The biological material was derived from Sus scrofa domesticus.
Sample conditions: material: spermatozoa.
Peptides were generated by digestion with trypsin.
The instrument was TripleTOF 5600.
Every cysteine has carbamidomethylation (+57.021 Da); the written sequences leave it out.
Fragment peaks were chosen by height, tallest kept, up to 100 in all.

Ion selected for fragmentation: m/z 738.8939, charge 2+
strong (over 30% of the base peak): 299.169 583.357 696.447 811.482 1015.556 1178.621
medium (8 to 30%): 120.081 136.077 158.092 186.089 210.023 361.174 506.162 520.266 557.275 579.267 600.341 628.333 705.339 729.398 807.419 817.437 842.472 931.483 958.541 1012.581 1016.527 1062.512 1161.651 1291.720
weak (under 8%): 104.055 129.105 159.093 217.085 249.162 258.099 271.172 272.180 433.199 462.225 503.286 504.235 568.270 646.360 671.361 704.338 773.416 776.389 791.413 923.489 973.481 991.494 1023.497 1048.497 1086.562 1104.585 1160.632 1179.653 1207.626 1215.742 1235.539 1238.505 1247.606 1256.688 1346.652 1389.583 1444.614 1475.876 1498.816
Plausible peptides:
1) NALYGFDIPLTPR	high
Mods: none
Elemental formula: C69H105N17O19
Error: -2.7 ppm
Explained intensity: 57%
Bonds covered: 9 of 12
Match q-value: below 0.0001
Measured neutral mass: 1475.773 Da
Stretches of unproven order: N1-A2, T11-R13
Fragment annotation: 1178.621 = y10, 1015.556 = y9, 583.357 = y5, 696.447 = y6, 299.169 = b3, 811.482 = y7, 958.541 = y8, 1291.720 = y11, 136.077 = imm Y, 120.081 = imm F, 158.092 = a2, 186.089 = b2, 271.172 = a3, 646.360 = y11^2+, 991.494 = b9, 1086.562 = b10-H2O, 973.481 = b9-H2O, 1104.585 = b10, 1160.632 = y10-H2O